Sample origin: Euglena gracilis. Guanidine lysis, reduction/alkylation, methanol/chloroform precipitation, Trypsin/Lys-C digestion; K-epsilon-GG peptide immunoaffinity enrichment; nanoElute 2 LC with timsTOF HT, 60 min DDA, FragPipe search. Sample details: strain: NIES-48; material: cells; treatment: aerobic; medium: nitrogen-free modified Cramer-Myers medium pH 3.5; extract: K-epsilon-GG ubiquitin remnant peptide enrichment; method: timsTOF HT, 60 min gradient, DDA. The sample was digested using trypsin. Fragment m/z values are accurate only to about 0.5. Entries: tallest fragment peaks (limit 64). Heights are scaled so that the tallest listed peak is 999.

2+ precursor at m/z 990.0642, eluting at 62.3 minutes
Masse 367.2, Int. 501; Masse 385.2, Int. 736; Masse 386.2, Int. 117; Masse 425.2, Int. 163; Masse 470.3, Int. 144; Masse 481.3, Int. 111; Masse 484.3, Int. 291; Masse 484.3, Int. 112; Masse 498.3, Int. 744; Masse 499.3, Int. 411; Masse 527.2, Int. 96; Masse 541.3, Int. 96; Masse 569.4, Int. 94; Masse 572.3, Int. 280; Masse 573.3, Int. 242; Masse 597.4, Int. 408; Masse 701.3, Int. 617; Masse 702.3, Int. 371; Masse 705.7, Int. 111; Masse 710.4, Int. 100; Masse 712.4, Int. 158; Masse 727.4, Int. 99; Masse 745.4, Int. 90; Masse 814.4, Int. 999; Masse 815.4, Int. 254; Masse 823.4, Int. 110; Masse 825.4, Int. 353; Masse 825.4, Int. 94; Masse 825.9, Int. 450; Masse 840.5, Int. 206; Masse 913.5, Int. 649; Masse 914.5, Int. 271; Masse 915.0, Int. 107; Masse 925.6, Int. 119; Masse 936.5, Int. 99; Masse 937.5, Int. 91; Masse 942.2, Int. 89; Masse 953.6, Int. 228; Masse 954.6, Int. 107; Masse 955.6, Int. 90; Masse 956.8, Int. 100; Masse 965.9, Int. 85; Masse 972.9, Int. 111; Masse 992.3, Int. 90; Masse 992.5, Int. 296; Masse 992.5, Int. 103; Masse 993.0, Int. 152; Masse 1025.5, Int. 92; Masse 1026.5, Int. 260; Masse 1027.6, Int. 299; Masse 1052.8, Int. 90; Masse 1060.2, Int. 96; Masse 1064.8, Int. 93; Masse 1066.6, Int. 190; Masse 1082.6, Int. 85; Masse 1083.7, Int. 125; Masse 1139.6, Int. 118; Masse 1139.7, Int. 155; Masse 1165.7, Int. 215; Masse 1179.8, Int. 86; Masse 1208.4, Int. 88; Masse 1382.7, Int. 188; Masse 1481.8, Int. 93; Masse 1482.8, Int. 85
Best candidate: AISLIVNELLVIEFYSR
Confidence: confident
PTMs: none
Chemical formula: C93H151N21O26
Calculated mass: 1978.1139 Da
Explained intensity: 61%
Cleavages seen: 10 of 16
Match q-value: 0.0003
Neutral mass: 1978.114 Da
Order not shown by the fragments: A1-L4, N7-E8, Y15-R17
Peak identities: y3 = 425.2, y4 = 572.3, y5 = 701.3, y6 = 814.4, y7 = 913.5, y8 = 1026.5, y9 = 1139.7, y11 = 1382.7, y12 = 1481.8, b4 = 385.2, b5 = 498.3, b6 = 597.4, b8 = 840.5, b9 = 953.6, b10 = 1066.6, b11 = 1165.7, b4-H2O = 367.2, b8-NH3 = 823.4, b9-NH3 = 936.5, a5 = 470.3, a6 = 569.4, a9 = 925.6, b4 isotope = 386.2, y5 isotope = 702.3, y6 isotope = 815.4, y7 isotope = 914.5, y12 isotope = 1482.8